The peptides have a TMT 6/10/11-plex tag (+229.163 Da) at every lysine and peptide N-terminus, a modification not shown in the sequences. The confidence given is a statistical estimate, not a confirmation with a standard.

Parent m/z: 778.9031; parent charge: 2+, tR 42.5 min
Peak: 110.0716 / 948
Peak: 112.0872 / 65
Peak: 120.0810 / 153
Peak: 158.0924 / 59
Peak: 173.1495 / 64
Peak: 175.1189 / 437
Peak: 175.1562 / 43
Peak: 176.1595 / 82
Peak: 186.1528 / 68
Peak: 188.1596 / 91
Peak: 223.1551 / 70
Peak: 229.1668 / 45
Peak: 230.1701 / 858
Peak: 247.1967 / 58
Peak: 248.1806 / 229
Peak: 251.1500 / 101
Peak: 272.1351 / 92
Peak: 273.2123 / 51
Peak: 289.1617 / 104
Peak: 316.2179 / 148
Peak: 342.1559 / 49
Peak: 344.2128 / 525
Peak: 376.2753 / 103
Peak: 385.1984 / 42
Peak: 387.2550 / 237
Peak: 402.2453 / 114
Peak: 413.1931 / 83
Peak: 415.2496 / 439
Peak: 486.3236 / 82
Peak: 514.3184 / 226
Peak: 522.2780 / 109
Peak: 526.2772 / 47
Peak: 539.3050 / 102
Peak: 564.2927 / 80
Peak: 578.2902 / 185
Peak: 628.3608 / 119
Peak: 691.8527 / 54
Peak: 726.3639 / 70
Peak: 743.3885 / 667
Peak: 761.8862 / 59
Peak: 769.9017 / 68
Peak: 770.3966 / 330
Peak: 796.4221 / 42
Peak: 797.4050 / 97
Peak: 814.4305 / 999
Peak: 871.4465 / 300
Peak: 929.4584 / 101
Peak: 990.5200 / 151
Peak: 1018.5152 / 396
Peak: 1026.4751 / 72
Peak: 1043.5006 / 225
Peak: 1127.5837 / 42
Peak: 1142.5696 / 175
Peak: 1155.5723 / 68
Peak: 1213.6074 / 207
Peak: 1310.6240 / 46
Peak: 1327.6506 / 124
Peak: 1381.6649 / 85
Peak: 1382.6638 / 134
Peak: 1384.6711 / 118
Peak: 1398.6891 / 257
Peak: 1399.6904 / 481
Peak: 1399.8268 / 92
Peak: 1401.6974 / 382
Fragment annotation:
110.0716  H immonium
112.0872  R-NH3 immonium
120.0810  F immonium
158.0924  y1-NH3
175.1189  y1
223.1551  int HL-CO
230.1701  cleaved tag
251.1500  int HL
272.1351  y2-NH3
289.1617  y2
316.2179  a1
342.1559  int GFH
344.2128  b1
387.2550  a2
402.2453  y3
413.1931  int AGFH
415.2496  b2
486.3236  a3
514.3184  b3
522.2780  y4-NH3
539.3050  y4
578.2902  b9++
628.3608  b4
691.8527  b11++
726.3639  b5-NH3
743.3885  b5
769.9017  p-H2O++
770.3966  p-NH3++
796.4221  b6-H2O
797.4050  b6-NH3
814.4305  b6
871.4465  b7
929.4584  y8
990.5200  a8
1018.5152  b8
1026.4751  y9-NH3
1043.5006  y9
1127.5837  a9
1142.5696  y10
1155.5723  b9
1213.6074  y11
Putative IDs:
- NAVNDAGFHLNR (99%)
Error: -9.1 ppm; Matched intensity: 77%; Backbone bonds with an ion: 11 of 11; Measured neutral mass: 1555.792 Da; Residues the ladder does not order: none

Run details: Species: Equus caballus. Proteolytic enzyme: trypsin. What were the spectra measured on? Q Exactive HF.